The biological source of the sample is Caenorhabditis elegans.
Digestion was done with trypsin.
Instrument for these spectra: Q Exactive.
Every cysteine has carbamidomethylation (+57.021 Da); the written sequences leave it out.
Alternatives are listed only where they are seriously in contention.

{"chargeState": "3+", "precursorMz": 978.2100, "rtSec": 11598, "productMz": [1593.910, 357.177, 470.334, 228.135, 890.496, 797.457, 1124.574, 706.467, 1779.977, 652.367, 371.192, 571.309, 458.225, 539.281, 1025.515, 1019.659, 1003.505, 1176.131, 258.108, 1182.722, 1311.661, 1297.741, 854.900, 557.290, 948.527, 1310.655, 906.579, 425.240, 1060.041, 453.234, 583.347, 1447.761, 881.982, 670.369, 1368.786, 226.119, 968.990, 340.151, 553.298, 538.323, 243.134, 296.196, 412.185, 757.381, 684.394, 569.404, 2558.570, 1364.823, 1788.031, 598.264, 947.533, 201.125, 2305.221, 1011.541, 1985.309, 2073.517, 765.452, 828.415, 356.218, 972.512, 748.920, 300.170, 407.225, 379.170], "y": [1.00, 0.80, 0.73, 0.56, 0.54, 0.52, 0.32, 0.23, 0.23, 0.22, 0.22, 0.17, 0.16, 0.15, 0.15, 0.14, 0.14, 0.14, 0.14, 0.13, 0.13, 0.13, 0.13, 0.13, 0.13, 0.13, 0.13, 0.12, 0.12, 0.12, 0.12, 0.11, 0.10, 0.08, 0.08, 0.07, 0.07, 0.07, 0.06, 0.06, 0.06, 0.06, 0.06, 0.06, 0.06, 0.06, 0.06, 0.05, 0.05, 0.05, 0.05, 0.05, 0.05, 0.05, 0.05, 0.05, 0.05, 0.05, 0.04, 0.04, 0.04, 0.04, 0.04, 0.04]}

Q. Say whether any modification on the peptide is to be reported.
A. None.

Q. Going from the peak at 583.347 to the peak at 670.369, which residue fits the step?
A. The distance between the peaks is 87.022, which fits the residue mass of serine (S), 87.032.

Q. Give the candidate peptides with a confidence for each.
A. NIELLSLEQIWPQADYITVHVPLIK
Conf.: 0.99

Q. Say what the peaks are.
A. 201.13 (int. LS), 226.12 (int. PQ), 228.14 (b2), 243.13 (int. IE), 258.11 (int. EQ), 300.17 (int. IW), 340.15 (b3-NH3), 356.22 (int. IEL), 357.18 (b3), 371.19 (int. LEQ), 412.19 (int. PQAD), 453.23 (b4-NH3), 458.23 (int. SLEQ), 470.33 (y4), 569.40 (y5), 583.35 (b5), 652.37 (b6-H2O), 670.37 (b6), 706.47 (y6), 748.92 (y13^2), 765.45 (b7-H2O), 797.46 (y14^2), 881.98 (y15-NH3^2), 890.50 (y15^2), 906.58 (y8), 1019.66 (y9), 1182.72 (y10), 1297.74 (y11), 1368.79 (y12), 1593.91 (y14), 1779.98 (y15)

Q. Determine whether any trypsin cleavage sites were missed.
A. No.

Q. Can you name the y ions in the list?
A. y4, y5, y6, y8, y9, y10, y11, y12, y13, y14 and y15.

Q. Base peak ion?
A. Peak at m/z 1593.910, assigned y14: the last 14 residues (PQADYITVHVPLIK), charge 1+.

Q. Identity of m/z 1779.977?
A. At m/z 1779.977 the ion is y15, which denotes the last 15 residues (WPQADYITVHVPLIK), charge 1+.